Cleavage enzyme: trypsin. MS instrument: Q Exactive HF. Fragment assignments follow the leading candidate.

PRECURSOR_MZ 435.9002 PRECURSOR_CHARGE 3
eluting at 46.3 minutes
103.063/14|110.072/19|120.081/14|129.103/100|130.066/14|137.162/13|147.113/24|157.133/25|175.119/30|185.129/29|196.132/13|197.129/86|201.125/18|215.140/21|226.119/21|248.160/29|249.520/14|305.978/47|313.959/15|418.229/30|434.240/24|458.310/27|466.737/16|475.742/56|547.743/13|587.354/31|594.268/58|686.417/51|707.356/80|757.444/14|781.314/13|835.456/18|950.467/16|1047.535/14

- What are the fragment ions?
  [(147.11, "y1"), (248.16, "y2"), (434.24, "y3"), (594.27, "y4"), (707.36, "y5"), (835.46, "y6"), (418.23, "y6^2"), (950.47, "y7"), (475.74, "y7^2"), (129.10, "y1-H2O"), (466.74, "y7-H2O^2"), (215.14, "a2")]

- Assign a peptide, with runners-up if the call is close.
  1) ELIDKIC(cam)WTK (0.99)

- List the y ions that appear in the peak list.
  y1, y2, y3, y4, y5, y6 and y7.

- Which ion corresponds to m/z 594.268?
  Peak m/z 594.268 -> y4: the last 4 residues (CWTK), charge 1+.

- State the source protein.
  Amine oxidase [flavin-containing] A (MAOA, P21397), residues 159 to 168.

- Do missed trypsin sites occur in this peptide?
  The chain stayed uncut after K5, which makes 1.